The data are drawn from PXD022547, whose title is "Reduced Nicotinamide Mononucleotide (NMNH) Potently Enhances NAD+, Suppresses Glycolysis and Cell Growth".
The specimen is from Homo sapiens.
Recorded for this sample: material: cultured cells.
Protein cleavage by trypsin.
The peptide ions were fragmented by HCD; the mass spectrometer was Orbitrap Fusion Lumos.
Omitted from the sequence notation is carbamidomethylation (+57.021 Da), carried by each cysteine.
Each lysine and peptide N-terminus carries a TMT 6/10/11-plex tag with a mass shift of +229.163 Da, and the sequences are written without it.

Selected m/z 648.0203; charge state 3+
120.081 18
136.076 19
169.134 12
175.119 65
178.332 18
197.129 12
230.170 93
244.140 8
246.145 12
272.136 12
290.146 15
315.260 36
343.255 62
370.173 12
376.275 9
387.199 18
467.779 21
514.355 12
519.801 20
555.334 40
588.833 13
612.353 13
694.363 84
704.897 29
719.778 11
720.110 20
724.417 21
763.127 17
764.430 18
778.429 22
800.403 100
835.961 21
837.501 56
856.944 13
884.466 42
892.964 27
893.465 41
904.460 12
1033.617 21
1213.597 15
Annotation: 175.12: y1 +R, 290.15: y2 +N[Deamidated], 387.20: y3 +P, 519.80: y6(2+) +FKF, 694.36: y9(2+) +GYE, 800.40: y11(2+) +PD, 343.26: b1 +L, 555.33: b3 +PD, 612.35: b4 +G, 904.46: b6 +YE, 704.90: b8(2+) +FK, 778.43: b9(2+) +F, 884.47: b11(2+) +PN[Deamidated], 272.14: y2-18, 370.17: y3-17, 315.26: a1, 120.08: imm(F), 136.08: imm(Y), 230.17: intact tag
Suggested sequence: LPDGYEFKFPN[Deamidated]R
P(correct): 95%
Mods: deamidation on N11
Calculated monoisotopic mass: 1941.0402 Da
Explained intensity: 64%
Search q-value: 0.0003
Protein: Galectin-1 (LGALS1, P09382)
Location: 101-112